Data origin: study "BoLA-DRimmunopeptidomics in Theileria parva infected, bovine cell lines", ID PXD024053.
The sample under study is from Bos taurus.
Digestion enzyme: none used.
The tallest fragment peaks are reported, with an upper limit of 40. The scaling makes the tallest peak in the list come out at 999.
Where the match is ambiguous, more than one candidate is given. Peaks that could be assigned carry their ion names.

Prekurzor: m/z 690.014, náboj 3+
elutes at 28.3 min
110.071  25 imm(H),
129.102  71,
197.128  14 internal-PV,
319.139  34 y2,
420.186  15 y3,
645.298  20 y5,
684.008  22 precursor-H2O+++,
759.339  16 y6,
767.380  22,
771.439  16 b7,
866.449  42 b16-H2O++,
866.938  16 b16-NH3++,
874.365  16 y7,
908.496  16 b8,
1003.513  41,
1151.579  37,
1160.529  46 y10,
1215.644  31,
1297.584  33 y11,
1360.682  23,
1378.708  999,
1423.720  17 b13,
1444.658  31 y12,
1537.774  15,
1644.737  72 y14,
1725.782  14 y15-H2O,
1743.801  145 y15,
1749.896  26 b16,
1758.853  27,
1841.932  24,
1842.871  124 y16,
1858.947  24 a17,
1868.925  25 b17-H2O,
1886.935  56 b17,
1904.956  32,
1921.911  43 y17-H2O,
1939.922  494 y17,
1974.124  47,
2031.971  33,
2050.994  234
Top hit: KPVVAEFHGTKDNPQTHY
Confidence: 0.99
Mods: none | Formula: C93H138N26O28 | Calculated mass: 2067.0174 Da | Intensity explained: 46% | Bonds covered: 13 of 17 | Taxon: Bos taurus | Measured neutral mass: 2067.020 Da | Order taken from the database: A5-E6, G9-K11, P14-Q15